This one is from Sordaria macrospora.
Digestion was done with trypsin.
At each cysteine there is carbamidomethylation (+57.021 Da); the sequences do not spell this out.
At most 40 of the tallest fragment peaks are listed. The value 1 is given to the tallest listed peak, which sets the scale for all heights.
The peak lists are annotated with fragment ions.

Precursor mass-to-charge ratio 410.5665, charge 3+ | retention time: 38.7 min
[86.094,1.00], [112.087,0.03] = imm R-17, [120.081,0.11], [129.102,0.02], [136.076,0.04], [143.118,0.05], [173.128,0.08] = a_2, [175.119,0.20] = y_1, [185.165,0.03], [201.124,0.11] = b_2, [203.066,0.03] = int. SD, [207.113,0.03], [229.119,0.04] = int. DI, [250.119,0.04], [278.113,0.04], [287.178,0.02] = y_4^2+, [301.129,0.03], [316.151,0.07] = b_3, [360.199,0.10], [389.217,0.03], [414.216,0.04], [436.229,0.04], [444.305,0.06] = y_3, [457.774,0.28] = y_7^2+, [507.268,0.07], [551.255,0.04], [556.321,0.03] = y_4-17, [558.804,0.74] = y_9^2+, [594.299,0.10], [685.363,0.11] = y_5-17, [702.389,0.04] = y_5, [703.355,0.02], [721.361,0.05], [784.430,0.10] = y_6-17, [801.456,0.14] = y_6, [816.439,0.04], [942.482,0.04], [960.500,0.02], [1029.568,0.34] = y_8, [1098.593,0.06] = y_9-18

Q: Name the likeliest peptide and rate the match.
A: ISDIVEELRR, probability 99%
Probably co-isolated: IYHLWQVDR (3+, m/z 410.55): 389.217 [y_3] | 414.216 [b_3] | 703.355 [y_5] | 816.439 [y_6]